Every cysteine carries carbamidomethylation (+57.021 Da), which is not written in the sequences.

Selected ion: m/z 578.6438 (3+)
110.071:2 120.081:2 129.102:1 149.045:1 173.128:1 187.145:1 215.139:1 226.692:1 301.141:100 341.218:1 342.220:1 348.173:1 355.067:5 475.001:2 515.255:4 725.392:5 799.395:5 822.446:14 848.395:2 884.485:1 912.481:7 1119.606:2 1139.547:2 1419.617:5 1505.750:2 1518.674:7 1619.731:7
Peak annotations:
y4	515.255
y6	725.392
b7	799.395
y7	822.446
a8	884.485
b8	912.481
Proposed peptide: STVRPEEIPPIPENR - 90%
Protein: Peptidyl-prolyl cis-trans isomerase G (PPIG, Q13427) | Position in protein: 270-284 | Taxon: Homo sapiens | Termini: one end was not made by the enzyme | Residues the ladder does not order: S1-E7, P10-I11, P12-R15

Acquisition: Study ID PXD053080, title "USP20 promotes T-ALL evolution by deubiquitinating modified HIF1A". Sampled organism(s): Homo sapiens. Experimental condition: material: cell lysate immunoprecipitate; genotype: USP20-Flag overexpression; treatment: anti-Flag (USP20-Flag) pull-down. The protease here was trypsin. Data were collected on Orbitrap Exploris 480. The software merged each recognised isotope cluster into one peak at charge 1.